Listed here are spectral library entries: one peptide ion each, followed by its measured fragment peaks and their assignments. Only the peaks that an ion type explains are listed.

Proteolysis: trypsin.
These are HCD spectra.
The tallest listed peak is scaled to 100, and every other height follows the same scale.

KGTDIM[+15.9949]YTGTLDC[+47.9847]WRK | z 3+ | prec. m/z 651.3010
> 129.103/37 = y1-H2O
> 130.086/5 = y1-NH3
> 136.076/100 = immonium Y
> 147.113/14 = y1
> 159.092/12 = immonium W
> 187.144/20 = int. TL-CO
> 197.129/5 = int. TL-H2O
> 201.123/11 = int. DI-CO
> 215.139/4 = int. TL
> 229.118/6 = int. DI
> 237.123/14 = int. YT-CO
> 245.151/5 = y3++
> 265.118/5 = int. YT
> 285.203/9 = y2-H2O
> 286.187/6 = y2-NH3
> 303.214/100 = y2
> 311.106/5 = int. M[+15.9949]Y
> 384.188/10 = b4-H2O
> 402.199/20 = b4
> 471.283/4 = y3-H2O
> 487.287/5 = a5
> 489.294/72 = y3
> 515.283/54 = b5
> 598.318/30 = b6-CH4SO
> 640.288/69 = y4
> 662.318/53 = b6
> 738.288/4 = y5-NH3
> 755.315/73 = y5
> 761.384/11 = b7-CH4SO
> 797.386/5 = a7
> 825.382/24 = b7
> 868.397/28 = y6
> 969.446/10 = y7
> 1008.456/23 = y8-H2O
> 1026.466/46 = y8
> 1066.486/9 = b10-H2O
> 1109.500/13 = y9-H2O
> 1127.513/11 = y9
Reliability: 90%